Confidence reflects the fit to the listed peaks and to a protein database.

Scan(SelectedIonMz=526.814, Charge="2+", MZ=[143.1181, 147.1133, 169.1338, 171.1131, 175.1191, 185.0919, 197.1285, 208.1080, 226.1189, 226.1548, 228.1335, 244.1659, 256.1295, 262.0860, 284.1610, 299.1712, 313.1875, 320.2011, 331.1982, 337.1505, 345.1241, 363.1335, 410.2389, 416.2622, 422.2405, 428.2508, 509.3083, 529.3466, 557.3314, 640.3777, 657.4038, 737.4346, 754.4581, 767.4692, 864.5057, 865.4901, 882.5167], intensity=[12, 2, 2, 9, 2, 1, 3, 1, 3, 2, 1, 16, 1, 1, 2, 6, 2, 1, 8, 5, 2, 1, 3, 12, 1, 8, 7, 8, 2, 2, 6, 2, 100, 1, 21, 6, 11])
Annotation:
y(1) +R 175.1191
y(4) +GAL 416.2622
y(5) +I 529.3466
y(6) +Q 657.4038
y(7) +P 754.4581
y(8) +Q 882.5167
b(2) +AV 171.1131
b(3) +Q 299.1712
y(6)-NH3 640.3777
y(7)-NH3 737.4346
y(8)-NH3 865.4901
a(2) 143.1181
internal QP 226.1189
internal VQ 228.1335
Top candidate: AVQPQIGALR
Assignment confidence: firm, 99%
Next best: n/a
Formula: C46H81N15O13 | Matched intensity: 65% | Bonds covered: 6 of 9 | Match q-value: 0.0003

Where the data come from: Species in the dataset: Spodoptera frugiperda and Trichoplusia ni. Experimental condition: strain: High Five; material: cells; extract: tryptic peptides, high pH reversed-phase prefractionated; method: MaxQuant Andromeda peak list, HCD FTMS. Digestion of the proteins employed trypsin. Charge deconvolution was applied to those fragments whose charge was readable.